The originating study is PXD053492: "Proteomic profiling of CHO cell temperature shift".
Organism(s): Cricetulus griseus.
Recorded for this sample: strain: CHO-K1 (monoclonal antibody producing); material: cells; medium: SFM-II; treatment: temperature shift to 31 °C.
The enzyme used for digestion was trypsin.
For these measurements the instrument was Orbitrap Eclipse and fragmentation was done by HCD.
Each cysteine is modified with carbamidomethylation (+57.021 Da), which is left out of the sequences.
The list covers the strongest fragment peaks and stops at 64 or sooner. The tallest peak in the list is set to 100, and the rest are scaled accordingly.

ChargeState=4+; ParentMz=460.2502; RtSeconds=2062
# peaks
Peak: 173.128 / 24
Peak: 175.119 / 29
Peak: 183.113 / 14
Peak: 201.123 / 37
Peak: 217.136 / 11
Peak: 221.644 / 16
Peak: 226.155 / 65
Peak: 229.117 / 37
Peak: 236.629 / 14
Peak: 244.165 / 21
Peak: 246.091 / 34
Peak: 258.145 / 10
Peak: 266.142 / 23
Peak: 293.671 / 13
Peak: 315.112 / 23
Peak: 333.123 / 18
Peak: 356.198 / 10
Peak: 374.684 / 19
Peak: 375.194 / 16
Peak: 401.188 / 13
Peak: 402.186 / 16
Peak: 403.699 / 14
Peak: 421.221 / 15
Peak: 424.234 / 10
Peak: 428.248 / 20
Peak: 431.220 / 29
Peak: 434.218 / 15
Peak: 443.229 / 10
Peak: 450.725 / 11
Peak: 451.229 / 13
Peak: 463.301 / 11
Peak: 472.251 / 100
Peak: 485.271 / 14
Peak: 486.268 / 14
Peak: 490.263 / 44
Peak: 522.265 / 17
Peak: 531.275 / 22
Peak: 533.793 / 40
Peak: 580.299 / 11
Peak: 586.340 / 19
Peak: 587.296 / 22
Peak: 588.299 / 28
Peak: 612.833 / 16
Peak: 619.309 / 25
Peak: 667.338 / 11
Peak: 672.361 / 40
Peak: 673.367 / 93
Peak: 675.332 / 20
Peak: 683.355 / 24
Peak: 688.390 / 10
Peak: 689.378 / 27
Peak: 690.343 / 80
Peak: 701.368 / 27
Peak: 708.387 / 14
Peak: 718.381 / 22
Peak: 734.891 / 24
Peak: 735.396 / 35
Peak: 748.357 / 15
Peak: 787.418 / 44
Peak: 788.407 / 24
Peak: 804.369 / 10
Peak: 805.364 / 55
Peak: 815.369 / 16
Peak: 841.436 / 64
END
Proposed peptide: SGPKPFSAPKPQTSPSPK [probable, 90%] / RIVDLHSRIEESIDR [outside chance, 5%]
The evidence is split between these peptides.
Modifications: none
Elemental formula: C83H132N22O25
Monoisotopic mass: 1836.9734 Da
Precursor error: -0.9 ppm
Precursor neutral mass: 1836.972 Da
Order taken from the database: S1-G2, P3-K4, P5-F6, P11-T13, P15-S16, P17-K18
Interpreted peaks, assuming the first: {"y2": 244.165, "y4": 428.248, "y5++": 258.145, "y8": 841.436, "y8++": 421.221, "y9++": 485.271, "y10++": 533.793, "y10+++": 356.198, "y12++": 612.833, "y14++": 734.891, "y14+++": 490.263, "y16++++": 424.234, "b7": 701.368, "y2-H2O": 226.155, "b7-H2O": 683.355, "a7": 673.367, "y14++ iso1": 735.396}
Probable second peptide in the scan: MNSLPAER/2 at m/z 459.23, with y1 175.119, b2 246.091, b3 333.123, y3 375.194, y4 472.251, y6 672.361